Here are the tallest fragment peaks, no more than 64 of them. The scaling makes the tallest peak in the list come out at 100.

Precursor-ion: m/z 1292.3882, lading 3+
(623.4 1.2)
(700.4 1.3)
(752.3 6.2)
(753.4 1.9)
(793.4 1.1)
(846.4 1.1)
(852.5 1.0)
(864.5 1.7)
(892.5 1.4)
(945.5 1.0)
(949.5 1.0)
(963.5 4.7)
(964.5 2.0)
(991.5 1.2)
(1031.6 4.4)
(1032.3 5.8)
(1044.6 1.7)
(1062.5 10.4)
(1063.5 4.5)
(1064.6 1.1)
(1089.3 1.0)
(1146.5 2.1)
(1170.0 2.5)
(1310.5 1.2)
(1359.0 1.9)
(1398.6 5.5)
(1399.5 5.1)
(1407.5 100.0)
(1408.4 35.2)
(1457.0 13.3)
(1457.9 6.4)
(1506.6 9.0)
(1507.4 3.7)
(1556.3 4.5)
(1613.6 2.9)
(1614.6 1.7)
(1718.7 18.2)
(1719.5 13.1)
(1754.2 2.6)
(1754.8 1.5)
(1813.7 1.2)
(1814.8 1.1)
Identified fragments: y18++ (1031.6) | y26++ (1407.5) | y27++ (1457.0) | y28++ (1506.6) | y29++ (1556.3) | y30++ (1613.6) | y32++ (1718.7) | y33++ (1754.2) | b10 (963.5) | b11 (1062.5) | b10 M+1 (964.5)
Match: VGLVAPIDVVVPPGNTGLDPSQTSFFQVLNIPTKINK (confidence 90%)
Error: +4.7 ppm | Intensity explained: 60% | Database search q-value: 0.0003 | Observed mass: 3874.143 Da | Order taken from the database: V1-V4, P6-I7, P12-D19, P20-K37

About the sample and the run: The analysed material came from Lathyrus oleraceus. The protein sample was treated with trypsin for digestion. Recorded with CID fragmentation (instrument: LTQ Orbitrap). The fragment scans are low resolution (about ±0.5 m/z).